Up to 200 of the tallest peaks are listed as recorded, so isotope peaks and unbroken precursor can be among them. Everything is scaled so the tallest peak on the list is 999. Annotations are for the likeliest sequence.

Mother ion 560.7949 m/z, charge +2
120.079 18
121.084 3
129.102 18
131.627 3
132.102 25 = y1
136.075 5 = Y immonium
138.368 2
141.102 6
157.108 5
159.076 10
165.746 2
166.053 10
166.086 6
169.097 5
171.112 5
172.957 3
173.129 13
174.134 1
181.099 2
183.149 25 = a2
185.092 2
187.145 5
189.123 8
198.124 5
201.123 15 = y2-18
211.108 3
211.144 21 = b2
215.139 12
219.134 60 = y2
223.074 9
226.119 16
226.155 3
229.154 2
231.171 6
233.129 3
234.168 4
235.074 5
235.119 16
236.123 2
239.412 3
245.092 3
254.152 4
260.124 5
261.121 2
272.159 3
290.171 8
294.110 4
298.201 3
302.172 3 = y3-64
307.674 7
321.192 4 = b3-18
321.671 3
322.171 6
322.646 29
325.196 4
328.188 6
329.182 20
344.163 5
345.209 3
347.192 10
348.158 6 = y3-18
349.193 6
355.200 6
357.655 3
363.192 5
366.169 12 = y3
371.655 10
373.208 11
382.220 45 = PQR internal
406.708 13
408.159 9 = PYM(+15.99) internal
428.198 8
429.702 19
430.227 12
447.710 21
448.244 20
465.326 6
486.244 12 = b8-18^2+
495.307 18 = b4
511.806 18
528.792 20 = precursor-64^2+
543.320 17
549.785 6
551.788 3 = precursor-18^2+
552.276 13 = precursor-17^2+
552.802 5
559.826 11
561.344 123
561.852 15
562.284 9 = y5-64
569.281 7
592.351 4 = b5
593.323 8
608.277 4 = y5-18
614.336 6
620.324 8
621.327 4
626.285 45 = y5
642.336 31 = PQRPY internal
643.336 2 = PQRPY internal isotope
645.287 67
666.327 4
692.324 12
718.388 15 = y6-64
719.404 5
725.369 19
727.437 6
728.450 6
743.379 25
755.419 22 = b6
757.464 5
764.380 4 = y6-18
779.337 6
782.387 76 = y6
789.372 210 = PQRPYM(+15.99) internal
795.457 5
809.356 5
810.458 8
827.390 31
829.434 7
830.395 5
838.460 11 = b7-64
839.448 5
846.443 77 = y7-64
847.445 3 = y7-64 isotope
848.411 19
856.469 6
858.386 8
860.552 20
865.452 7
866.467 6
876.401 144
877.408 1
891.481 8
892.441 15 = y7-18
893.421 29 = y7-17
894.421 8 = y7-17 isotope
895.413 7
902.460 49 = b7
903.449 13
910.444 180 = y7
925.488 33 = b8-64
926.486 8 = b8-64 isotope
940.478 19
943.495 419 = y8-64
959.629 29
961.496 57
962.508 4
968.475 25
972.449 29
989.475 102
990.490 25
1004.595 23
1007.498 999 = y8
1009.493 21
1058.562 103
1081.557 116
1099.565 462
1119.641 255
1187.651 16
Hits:
- IPQRPYM(+15.99)SL (99%)
Chemical formula: C50H81N13O14S; Monoisotopic mass: 1119.5747 Da; Mass error: +0.5 ppm; Bonds covered: 8 of 8; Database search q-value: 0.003; Source protein: ATP-binding cassette sub-family D member 2 (ABCD2, Q9UBJ2); Residues whose order the peaks leave open: none

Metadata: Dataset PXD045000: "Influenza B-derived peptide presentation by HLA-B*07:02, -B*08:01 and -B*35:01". Organism: Homo sapiens. Sample conditions: strain: C1R.B*07:02; material: B-lymphoblastoid cells; genotype: transfected with HLA-B*07:02; treatment: uninfected; extract: HLA class I peptides immunopurified with W6/32 antibody; fraction: pool 9. Keep in mind that nobody digested this sample with a protease before measuring it. Acquisition was done on Q Exactive.